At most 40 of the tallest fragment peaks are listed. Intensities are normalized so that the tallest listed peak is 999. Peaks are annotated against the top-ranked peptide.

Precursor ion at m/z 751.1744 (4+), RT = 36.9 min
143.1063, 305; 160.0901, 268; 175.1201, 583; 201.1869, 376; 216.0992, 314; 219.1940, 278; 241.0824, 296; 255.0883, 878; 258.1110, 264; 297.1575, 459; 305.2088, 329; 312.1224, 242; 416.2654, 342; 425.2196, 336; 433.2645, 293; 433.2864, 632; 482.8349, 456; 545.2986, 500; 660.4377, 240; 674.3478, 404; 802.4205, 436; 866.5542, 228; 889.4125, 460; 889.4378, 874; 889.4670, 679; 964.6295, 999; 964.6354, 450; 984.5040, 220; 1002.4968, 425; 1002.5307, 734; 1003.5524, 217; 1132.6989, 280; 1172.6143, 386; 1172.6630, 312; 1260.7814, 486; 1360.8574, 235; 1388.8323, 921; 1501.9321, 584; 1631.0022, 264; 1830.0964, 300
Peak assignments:
175.1201  y1
216.0992  int(SQ)
258.1110  int(QE)
297.1575  int(PAQ)
416.2654  y3
433.2645  b1
433.2864  b2^2+
545.2986  y4
674.3478  y5
802.4205  y6
889.4378  y7
964.6354  b3
984.5040  y8-H2O
1002.5307  y8
1172.6143  y10
1260.7814  b6
1360.8574  a7
1388.8323  b7
1501.9321  b8
1830.0964  b11
Possible sequences:
1. [iTRAQ8plex]-QK[iTRAQ8plex]VPAQQLQEAGILSQEELQR	confident
Modifications: an iTRAQ 8-plex tag on the N-terminus and an iTRAQ 8-plex tag on K2
Elemental formula: C116[13C]14H221N37[15N]2O41
Calculated mass: 3000.6818 Da
Share of listed intensity explained: 54%
Cleavages seen: 14 of 20
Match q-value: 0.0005
Measured neutral mass: 3000.668 Da

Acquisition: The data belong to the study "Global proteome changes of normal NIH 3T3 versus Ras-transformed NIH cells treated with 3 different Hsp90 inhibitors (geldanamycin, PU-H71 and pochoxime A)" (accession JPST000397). This one is from Mus musculus. The sample: material: cultured fibroblast cells; time: 24 h treatment; medium: DMEM with 10% fetal bovine serum; mixed in run: normal NIH-3T3 and Ras-transformed NIH-3T3 cells treated with vehicle (DMSO), geldanamycin, PU-H71 or pochoxime A. The proteins underwent trypsin digestion. The instrument used was TripleTOF 5600.